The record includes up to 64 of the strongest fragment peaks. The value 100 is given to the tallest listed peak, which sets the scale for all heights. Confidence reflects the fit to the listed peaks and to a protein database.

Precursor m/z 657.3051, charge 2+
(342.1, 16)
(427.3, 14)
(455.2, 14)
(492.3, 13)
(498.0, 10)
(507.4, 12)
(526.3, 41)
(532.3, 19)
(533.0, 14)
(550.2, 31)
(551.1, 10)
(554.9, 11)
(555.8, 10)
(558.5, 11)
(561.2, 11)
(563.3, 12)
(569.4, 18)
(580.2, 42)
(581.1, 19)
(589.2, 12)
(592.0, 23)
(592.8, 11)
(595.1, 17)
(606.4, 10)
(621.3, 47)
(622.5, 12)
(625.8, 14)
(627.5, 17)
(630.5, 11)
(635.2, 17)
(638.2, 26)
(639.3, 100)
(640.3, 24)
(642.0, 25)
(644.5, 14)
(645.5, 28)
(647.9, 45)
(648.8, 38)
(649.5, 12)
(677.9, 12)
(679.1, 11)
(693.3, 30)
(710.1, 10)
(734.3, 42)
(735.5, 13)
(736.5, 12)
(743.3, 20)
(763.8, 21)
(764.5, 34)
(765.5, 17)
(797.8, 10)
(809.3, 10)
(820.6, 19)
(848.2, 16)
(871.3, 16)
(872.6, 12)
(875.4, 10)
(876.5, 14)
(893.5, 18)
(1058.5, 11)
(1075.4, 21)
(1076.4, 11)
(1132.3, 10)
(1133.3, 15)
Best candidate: DAYAEALNNLGY (confident, 99%)
PTMs: none | Backbone bonds with an ion: 6 of 11 | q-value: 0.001 | Protein: Alpha-1,4 glucan phosphorylase (KP509_11G073600, A0A8T2TR40) | Residues: 179-190 | Protein's organism: Ceratopteris richardii | Observed mass: 1312.596 Da | Order not fixed by the main ion series: D1-A4, N8-L10
Ions assigned:
(342.1, 16) [?]
(427.3, 14) [?]
(455.2, 14) [?]
(492.3, 13) [?]
(498.0, 10) [?]
(507.4, 12) [?]
(526.3, 41) [?]
(532.3, 19) [b(5)-H2O]
(533.0, 14) [?]
(550.2, 31) [b(5)]
(551.1, 10) [b(5)+i]
(554.9, 11) [?]
(555.8, 10) [?]
(558.5, 11) [?]
(561.2, 11) [?]
(563.3, 12) [?]
(569.4, 18) [?]
(580.2, 42) [y(5)]
(581.1, 19) [y(5)+i]
(589.2, 12) [?]
(592.0, 23) [?]
(592.8, 11) [?]
(595.1, 17) [?]
(606.4, 10) [?]
(621.3, 47) [b(6)]
(622.5, 12) [b(6)+i]
(625.8, 14) [?]
(627.5, 17) [?]
(630.5, 11) [?]
(635.2, 17) [?]
(638.2, 26) [?]
(639.3, 100) [?]
(640.3, 24) [?]
(642.0, 25) [?]
(644.5, 14) [?]
(645.5, 28) [?]
(647.9, 45) [precursor-H2O(2+)]
(648.8, 38) [?]
(649.5, 12) [?]
(677.9, 12) [?]
(679.1, 11) [?]
(693.3, 30) [y(6)]
(710.1, 10) [?]
(734.3, 42) [b(7)]
(735.5, 13) [b(7)+i]
(736.5, 12) [?]
(743.3, 20) [?]
(763.8, 21) [?]
(764.5, 34) [y(7)]
(765.5, 17) [y(7)+i]
(797.8, 10) [?]
(809.3, 10) [?]
(820.6, 19) [?]
(848.2, 16) [?]
(871.3, 16) [?]
(872.6, 12) [?]
(875.4, 10) [?]
(876.5, 14) [?]
(893.5, 18) [y(8)]
(1058.5, 11) [b(10)-NH3]
(1075.4, 21) [b(10)]
(1076.4, 11) [b(10)+i]
(1132.3, 10) [b(11)]
(1133.3, 15) [?]

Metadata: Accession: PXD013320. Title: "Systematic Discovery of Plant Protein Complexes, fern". Species: Ceratopteris richardii. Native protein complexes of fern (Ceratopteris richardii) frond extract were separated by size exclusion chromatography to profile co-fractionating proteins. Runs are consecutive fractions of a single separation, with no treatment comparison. Experimental condition: run type: fraction series; material: frond extract; extract: native extract, size exclusion chromatography. Peptides were produced with trypsin as the protease. Acquired on Orbitrap Fusion. Fragment tolerance: 0.5 m/z.